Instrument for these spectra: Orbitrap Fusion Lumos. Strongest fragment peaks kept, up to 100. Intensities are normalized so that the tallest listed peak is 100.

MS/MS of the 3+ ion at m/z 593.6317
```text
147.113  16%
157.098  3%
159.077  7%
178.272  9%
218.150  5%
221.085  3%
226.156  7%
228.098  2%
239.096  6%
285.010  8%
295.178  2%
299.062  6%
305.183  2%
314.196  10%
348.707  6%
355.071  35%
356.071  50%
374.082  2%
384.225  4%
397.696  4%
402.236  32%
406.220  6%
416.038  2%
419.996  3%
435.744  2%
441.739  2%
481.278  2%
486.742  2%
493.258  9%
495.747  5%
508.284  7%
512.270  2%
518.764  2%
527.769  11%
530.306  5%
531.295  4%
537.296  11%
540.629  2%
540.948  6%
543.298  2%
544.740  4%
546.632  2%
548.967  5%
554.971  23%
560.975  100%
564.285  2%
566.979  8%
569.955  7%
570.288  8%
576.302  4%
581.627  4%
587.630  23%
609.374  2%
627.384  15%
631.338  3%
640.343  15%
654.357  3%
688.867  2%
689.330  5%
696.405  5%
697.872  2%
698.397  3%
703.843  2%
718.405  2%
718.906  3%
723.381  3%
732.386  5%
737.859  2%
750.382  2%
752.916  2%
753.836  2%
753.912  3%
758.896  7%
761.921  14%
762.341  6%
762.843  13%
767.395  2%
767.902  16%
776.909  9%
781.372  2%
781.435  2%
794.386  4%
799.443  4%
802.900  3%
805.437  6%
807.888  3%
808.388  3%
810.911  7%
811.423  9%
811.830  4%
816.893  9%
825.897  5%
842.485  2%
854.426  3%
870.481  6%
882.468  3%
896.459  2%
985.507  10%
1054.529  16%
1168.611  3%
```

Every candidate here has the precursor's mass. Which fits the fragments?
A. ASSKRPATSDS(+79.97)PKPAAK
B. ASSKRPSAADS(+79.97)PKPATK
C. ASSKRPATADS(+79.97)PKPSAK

Option C: ASSKRPATADS(+79.97)PKPSAK.

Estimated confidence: firm, 99%
Interpreted peaks:
* 147.113 = y1
* 159.077 = b2
* 218.150 = y2
* 226.156 = int(PK)
* 228.098 = b3-H2O
* 305.183 = y3
* 314.196 = y6^2
* 348.707 = y7-H3PO4^2
* 384.225 = y4-H2O
* 397.696 = y7^2
* 402.236 = y4
* 406.220 = y8-H3PO4^2
* 435.744 = b9^2
* 441.739 = y9-H3PO4^2
* 481.278 = int(PKPSA)
* 493.258 = b10^2
* 527.769 = b11-H3PO4^2
* 530.306 = b5
* 540.948 = y15^3
* 560.975 = parent-H3PO4^3
* 569.955 = y16^3
* 570.288 = y16^3 13C
* 587.630 = parent-H2O^3
* 609.374 = y6-H2O
* 627.384 = y6
* 640.343 = b13-H3PO4^2
* 654.357 = y13-H3PO4^2
* 688.867 = b14-H3PO4^2
* 689.330 = b13^2
* 696.405 = y7-H3PO4
* 698.397 = b7
* 718.405 = y14-H3PO4^2
* 718.906 = y14-H3PO4^2 13C
* 732.386 = b15-H3PO4^2
* 737.859 = b14^2
* 761.921 = y15-H3PO4^2
* 767.395 = y14^2
* 767.902 = b16-H3PO4^2
* 781.372 = b15^2
* 781.435 = b8-H2O
* 794.386 = y7
* 799.443 = b8
* 805.437 = y16-H3PO4^2
* 807.888 = b16-H2O^2
* 808.388 = b16-H2O^2 13C
* 810.911 = y15^2
* 811.423 = y15^2 13C
* 816.893 = b16^2
* 842.485 = a9
* 854.426 = y16^2
* 870.481 = b9
* 882.468 = y9-H3PO4
* 985.507 = b10
* 1054.529 = b11-H3PO4